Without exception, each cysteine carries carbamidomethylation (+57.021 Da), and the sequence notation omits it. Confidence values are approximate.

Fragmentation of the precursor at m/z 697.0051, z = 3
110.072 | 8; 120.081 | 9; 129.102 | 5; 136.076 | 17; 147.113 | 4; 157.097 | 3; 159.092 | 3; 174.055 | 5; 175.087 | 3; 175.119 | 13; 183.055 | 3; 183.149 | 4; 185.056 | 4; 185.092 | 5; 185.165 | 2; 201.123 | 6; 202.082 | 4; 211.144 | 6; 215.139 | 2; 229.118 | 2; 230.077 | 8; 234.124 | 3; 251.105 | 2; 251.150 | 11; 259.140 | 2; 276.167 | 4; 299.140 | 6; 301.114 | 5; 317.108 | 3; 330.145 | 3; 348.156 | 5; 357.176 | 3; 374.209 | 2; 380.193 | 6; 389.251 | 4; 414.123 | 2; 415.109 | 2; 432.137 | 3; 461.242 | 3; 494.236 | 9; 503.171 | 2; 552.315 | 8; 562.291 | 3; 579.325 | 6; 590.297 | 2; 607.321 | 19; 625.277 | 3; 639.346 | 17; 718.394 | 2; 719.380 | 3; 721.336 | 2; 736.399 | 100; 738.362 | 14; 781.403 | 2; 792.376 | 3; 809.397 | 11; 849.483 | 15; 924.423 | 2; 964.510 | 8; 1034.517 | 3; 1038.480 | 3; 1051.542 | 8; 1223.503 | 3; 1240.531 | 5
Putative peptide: LHENLMAN[+0.9840]NSDLPSYLTR (confidence 0.45) or LHENLMAN[+0.9840]NSDLPSYITR (confidence 0.45) or LHENLMANN[+0.9840]SDLPSYLTR (confidence 0.05)
Matched peaks under the best match:
- y1, 175.119
- y2, 276.167
- y3, 389.251
- y4, 552.315
- y5, 639.346
- y6, 736.399
- y7, 849.483
- y8, 964.510
- y9, 1051.542
- b2, 251.150
- b3, 380.193
- b4, 494.236
- b5, 607.321
- b6, 738.362
- b7, 809.397
- b8, 924.423
- b11, 1240.531
- y2-NH3, 259.140
- y6-H2O, 718.394
- y6-NH3, 719.380
- y9-NH3, 1034.517
- b5-NH3, 590.297
- b6-NH3, 721.336
- b7-NH3, 792.376
- b11-NH3, 1223.503
- a5, 579.325
- a7, 781.403
- int PS-CO, 157.097
- int LP-CO, 183.149
- int PS, 185.092
- int DL-CO, 201.123
- int NS, 202.082
- int LP, 211.144
- int LT, 215.139
- int DL, 229.118
- int N[+0.9840]N, 230.077
- int SY, 251.105
- int AN[+0.9840]N, 301.114
- int N[+0.9840]NS, 317.108
- int PSY-H2O, 330.145
- int PSY, 348.156
- int ENL, 357.176
- int N[+0.9840]NSD, 432.137
- int LPSY, 461.242
- int PSYLT, 562.291
- imm(H), 110.072
- imm(Y), 136.076

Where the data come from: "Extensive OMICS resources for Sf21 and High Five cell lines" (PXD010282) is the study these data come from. Organisms in this study: Spodoptera frugiperda and Trichoplusia ni. Experimental condition: strain: Sf21; material: cells; extract: tryptic peptides, high pH reversed-phase prefractionated; method: MaxQuant Andromeda peak list, HCD FTMS. The protein sample was treated with trypsin for digestion. Processing: isotope clusters collapsed and converted to charge 1; other peaks left as measured.